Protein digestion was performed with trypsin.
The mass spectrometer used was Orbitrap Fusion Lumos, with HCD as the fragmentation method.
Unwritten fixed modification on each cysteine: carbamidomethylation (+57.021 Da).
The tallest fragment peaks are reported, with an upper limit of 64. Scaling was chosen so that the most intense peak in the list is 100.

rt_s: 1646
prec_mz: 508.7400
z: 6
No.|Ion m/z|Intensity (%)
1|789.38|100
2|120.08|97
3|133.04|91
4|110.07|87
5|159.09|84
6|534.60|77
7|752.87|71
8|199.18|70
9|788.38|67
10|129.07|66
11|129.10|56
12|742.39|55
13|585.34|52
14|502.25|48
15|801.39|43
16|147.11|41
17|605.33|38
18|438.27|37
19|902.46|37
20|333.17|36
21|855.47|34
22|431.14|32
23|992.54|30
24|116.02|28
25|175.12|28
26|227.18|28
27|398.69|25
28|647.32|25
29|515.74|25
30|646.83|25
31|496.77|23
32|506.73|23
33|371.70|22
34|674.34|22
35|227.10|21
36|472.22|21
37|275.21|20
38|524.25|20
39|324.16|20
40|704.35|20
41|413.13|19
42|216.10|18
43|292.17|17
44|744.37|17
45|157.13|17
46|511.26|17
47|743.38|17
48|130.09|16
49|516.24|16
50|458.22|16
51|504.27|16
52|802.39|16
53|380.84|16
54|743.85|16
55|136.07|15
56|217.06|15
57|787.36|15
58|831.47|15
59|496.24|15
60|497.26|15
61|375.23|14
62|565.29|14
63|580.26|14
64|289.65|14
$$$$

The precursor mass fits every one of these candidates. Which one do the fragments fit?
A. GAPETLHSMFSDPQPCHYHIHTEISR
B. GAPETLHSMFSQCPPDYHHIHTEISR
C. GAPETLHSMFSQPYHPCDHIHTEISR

Best fit: B
Number of matched b and y ions: 11 for A, 15 for B and 10 for C.

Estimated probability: 99%
Assignments: 110.07 -> imm. H | 120.08 -> imm. F | 129.07 -> b2 | 133.04 -> imm. C(cam) | 136.07 -> imm. Y | 175.12 -> y1 | 216.10 -> SQ internal | 227.10 -> PE internal | 371.70 -> y6++ | 375.23 -> y3 | 496.77 -> y8++ | 502.25 -> y12+++ | 534.60 -> y13+++ | 605.33 -> y5 | 646.83 -> y10++ | 704.35 -> y11++ | 742.39 -> y6 | 743.85 -> y12-H2O++ | 744.37 -> y12-NH3++ | 752.87 -> y12++ | 801.39 -> y13++ | 855.47 -> y7 | 992.54 -> y8